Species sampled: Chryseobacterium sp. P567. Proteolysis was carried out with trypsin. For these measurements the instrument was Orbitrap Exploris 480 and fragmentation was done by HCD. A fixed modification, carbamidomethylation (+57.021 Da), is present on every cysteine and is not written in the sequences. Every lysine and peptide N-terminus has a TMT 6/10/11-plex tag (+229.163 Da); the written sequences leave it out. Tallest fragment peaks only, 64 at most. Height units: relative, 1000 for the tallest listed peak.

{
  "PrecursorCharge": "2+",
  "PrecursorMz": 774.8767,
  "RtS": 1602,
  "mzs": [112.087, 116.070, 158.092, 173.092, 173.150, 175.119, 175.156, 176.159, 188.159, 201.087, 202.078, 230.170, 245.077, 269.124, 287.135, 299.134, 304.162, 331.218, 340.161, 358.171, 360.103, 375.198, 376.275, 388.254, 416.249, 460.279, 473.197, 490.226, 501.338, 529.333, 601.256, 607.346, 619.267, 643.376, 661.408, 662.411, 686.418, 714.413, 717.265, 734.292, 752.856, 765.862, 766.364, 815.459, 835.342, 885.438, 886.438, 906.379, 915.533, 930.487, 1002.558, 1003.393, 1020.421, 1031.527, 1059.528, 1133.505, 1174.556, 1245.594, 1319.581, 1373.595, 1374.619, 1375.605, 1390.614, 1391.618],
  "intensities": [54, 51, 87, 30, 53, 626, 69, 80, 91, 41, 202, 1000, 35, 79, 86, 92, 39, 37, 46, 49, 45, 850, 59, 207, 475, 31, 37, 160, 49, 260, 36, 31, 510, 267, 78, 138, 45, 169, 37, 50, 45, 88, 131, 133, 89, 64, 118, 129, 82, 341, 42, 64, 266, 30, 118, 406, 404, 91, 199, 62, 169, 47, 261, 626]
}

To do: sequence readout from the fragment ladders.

For precursor m/z 774.8767 and charge 2+: neutral mass 1547.739 Da.

y series, C-terminal residue first, counted from water plus a proton (19.018):
y1 175.119: +156.101 = R
y2 304.162: +129.043 = E
y3 375.198: +71.036 = A
y4 490.226: +115.028 = D
y5 619.267: +129.041 = E
y6 734.292: +115.025 = D
y7 835.342: +101.050 = T
y8 906.379: +71.037 = A
y9 1020.421: +114.042 = N
y10 1133.505: +113.084 = L/I
Delta (MH+ - last y): 415.24 = W with the terminal +229.16

Reading the b ions from the N-terminus, with a proton (1.007) as the start:
b1 416.249: +415.242 = W with the terminal +229.16
b2 529.333: +113.084 = L/I
b3 643.376: +114.043 = N
b4 714.413: +71.037 = A
b5 815.459: +101.046 = T
b6 930.487: +115.028 = D
b7 1059.528: +129.041 = E
b8 1174.556: +115.028 = D
b9 1245.594: +71.038 = A
From the final b ion to the whole peptide (MH+ minus water): 285.14 = possibly E + R, or V + W

Calculated mass 1547.742 Da; matched peptide WLNATDEDAER. The ladders do not distinguish L from I.

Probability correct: 99%
Peak annotations: 175.119 = y1; 304.162 = y2; 375.198 = y3; 490.226 = y4; 619.267 = y5; 734.292 = y6; 835.342 = y7; 906.379 = y8; 1020.421 = y9; 1133.505 = y10; 416.249 = b1; 529.333 = b2; 643.376 = b3; 714.413 = b4; 815.459 = b5; 930.487 = b6; 1059.528 = b7; 1174.556 = b8; 1245.594 = b9; 158.092 = y1-NH3; 287.135 = y2-NH3; 358.171 = y3-NH3; 473.197 = y4-NH3; 601.256 = y5-H2O; 717.265 = y6-NH3; 1003.393 = y9-NH3; 388.254 = a1; 501.338 = a2; 686.418 = a4; 766.364 = precursor-NH3²⁺; 173.092 = int AT; 201.087 = int AE; 245.077 = int DE; 360.103 = int DED; 112.087 = Imm-R-NH3; 230.170 = intact tag